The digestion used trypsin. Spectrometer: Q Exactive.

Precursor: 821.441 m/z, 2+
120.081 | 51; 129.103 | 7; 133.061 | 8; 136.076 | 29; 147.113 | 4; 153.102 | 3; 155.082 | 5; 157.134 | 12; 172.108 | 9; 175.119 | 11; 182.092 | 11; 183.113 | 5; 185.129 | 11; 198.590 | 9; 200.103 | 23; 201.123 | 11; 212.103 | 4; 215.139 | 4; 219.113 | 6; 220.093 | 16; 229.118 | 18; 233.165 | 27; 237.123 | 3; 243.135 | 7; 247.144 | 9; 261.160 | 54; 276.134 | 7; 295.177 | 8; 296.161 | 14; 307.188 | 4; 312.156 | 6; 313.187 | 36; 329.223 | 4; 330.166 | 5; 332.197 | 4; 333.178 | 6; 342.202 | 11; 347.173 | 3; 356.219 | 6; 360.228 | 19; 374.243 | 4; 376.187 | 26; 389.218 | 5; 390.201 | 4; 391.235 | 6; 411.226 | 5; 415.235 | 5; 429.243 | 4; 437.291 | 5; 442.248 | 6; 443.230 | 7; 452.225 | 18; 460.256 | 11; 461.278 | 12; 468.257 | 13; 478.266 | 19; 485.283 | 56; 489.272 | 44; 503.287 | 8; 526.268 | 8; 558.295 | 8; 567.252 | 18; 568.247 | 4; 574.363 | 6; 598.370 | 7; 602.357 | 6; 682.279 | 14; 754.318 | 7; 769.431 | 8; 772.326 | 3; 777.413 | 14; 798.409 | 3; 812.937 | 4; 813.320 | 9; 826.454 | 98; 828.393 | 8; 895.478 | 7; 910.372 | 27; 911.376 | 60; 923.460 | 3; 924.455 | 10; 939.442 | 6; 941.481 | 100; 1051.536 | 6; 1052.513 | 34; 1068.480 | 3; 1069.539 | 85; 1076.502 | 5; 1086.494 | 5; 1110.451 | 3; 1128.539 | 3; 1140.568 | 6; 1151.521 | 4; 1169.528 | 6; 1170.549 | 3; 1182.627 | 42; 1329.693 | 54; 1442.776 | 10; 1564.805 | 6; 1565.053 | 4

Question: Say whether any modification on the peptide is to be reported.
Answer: Yes, it is modified: deamidation on N7.

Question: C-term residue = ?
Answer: R, arginine.

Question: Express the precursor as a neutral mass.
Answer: Evaluating 2 × (m/z − 1.00728) gives 1640.867 Da.

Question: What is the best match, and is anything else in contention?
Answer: QAIFLQN(+0.98)GGNIPNVR
Confidence in the match: 99%

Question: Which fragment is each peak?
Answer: 175.119: y1 +R; 485.283: y4 +PNV; 598.370: y5 +I; 769.431: y7 +GN; 826.454: y8 +G; 941.481: y9 +N(+0.98); 1069.539: y10 +Q; 1182.627: y11 +L; 1329.693: y12 +F; 1442.776: y13 +I; 200.103: b2 +QA; 313.187: b3 +I; 460.256: b4 +F; 468.257: y4-17; 924.455: y9-17; 1052.513: y10-17; 182.092: b2-18; 295.177: b3-18; 296.161: b3-17; 442.248: b4-18; 443.230: b4-17; 798.409: b7-18; 1140.568: b11-17; 172.108: a2; 157.134: internal AI-28; 185.129: internal AI; 212.103: internal PN; 233.165: internal IF-28; 261.160: internal IF; 332.197: internal AIF; 374.243: internal IFL; 389.218: internal FLQ; 120.081: F immonium

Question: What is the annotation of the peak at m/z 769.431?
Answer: The ion at m/z 769.431 is y7, corresponding to the last 7 residues (GNIPNVR), charge 1+.

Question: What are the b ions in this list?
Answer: b2, b3 and b4.

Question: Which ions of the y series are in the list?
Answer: y1, y4, y5, y7, y8, y9, y10, y11, y12 and y13.

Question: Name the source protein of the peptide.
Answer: Oxidoreductase, short chain dehydrogenase/reductase family protein (FUT82_10725, A0A0B7GVI2, Treponema phagedenis), residues 46 to 60.